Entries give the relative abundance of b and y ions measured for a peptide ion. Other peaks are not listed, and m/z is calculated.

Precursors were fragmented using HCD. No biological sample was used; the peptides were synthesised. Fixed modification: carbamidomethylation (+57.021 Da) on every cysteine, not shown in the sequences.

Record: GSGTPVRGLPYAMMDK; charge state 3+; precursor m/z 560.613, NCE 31
[145.061,157] <b2> | [147.113,166] <y1> | [202.082,20] <b3> | [262.140,153] <y2> | [303.130,108] <b4> | [393.180,137] <y3> | [413.233,14] <b9^2> | [428.191,271] <y7^2> | [524.221,103] <y4> | [543.291,25] <b11^2>
[591.294,44] <y10^2> | [595.258,209] <y5> | [640.828,59] <y11^2> | [689.354,1000] <y12^2> | [712.374,51] <b8> | [739.878,87] <y13^2> | [758.321,142] <y6> | [768.389,387] <y14^2> | [825.458,130] <b9> | [855.374,330] <y7>

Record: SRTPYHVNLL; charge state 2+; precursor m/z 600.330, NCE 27
[132.102,28] <y1> | [244.140,20] <b2> | [245.186,35] <y2> | [345.188,18] <b3> | [359.229,40] <y3> | [371.685,206] <b6^2> | [421.219,192] <b7^2> | [478.241,1000] <b8^2> | [534.783,604] <b9^2> | [595.356,53] <y5>
[605.304,127] <b5> | [742.363,169] <b6> | [841.432,189] <b7> | [955.474,29] <b8> | [956.520,30] <y8>

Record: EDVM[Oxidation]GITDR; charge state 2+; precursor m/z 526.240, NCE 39
[175.119,1000] <y1> | [245.077,252] <b2> | [290.146,148] <y2> | [344.145,61] <b3> | [354.671,27] <y6^2> | [391.194,381] <y3> | [504.278,73] <y4> | [561.299,816] <y5> | [708.334,167] <y6>

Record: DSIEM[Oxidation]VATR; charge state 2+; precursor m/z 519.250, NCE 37
[175.119,466] <y1> | [203.066,360] <b2> | [223.640,5] <y4^2> | [276.167,345] <y2> | [297.157,33] <y5^2> | [316.150,73] <b3> | [347.204,867] <y3> | [361.679,21] <y6^2> | [418.221,11] <y7^2> | [445.193,74] <b4>
[446.272,957] <y4> | [592.228,13] <b5> | [593.308,658] <y5> | [722.350,1000] <y6> | [835.434,116] <y7>

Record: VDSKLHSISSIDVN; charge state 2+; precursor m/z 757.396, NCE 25
[133.061,139] <y1> | [215.103,112] <b2> | [232.129,126] <y2> | [302.135,9] <b3> | [347.156,62] <y3> | [430.230,13] <b4> | [460.240,20] <y4> | [527.780,40] <b10^2> | [543.314,27] <b5> | [547.272,14] <y5>
[584.322,110] <b11^2> | [634.304,54] <y6> | [641.836,1000] <b12^2> | [650.349,106] <y12^2> | [680.373,100] <b6> | [691.370,564] <b13^2> | [707.862,18] <y13^2> | [747.388,14] <y7> | [767.405,29] <b7> | [834.420,26] <y8>
[880.489,109] <b8> | [967.521,44] <b9> | [971.479,26] <y9> | [1054.553,26] <b10> | [1084.563,15] <y10> | [1167.637,93] <b11> | [1282.664,130] <b12> | [1299.690,6] <y12> | [1381.732,32] <b13>

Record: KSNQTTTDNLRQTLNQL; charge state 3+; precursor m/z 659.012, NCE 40
[132.102,1000] <y1> | [216.134,231] <b2> | [260.160,194] <y2> | [330.177,317] <b3> | [374.203,86] <y3> | [458.236,250] <b4> | [559.283,221] <b5> | [630.321,527] <b11^2> | [660.331,195] <b6> | [694.350,296] <b12^2>
[744.874,497] <b13^2> | [801.416,295] <b14^2> | [823.429,104] <y14^2> | [858.437,397] <b15^2> | [876.406,275] <b8> | [990.449,131] <b9> | [1259.634,136] <b11>

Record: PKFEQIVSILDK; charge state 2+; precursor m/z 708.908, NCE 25
[147.113,210] <y1> | [226.155,740] <b2> | [262.140,262] <y2> | [373.223,213] <b3> | [375.224,213] <y3> | [488.308,81] <y4> | [502.266,163] <b4> | [575.340,291] <y5> | [630.325,107] <b5> | [635.856,82] <b11^2>
[660.382,435] <y11^2> | [674.408,262] <y6> | [743.409,179] <b6> | [787.492,160] <y7> | [842.477,220] <b7> | [915.551,242] <y8> | [929.509,56] <b8> | [1042.593,148] <b9> | [1044.594,273] <y9> | [1155.677,168] <b10>
[1191.662,1000] <y10> | [1270.704,179] <b11> | [1319.757,32] <y11>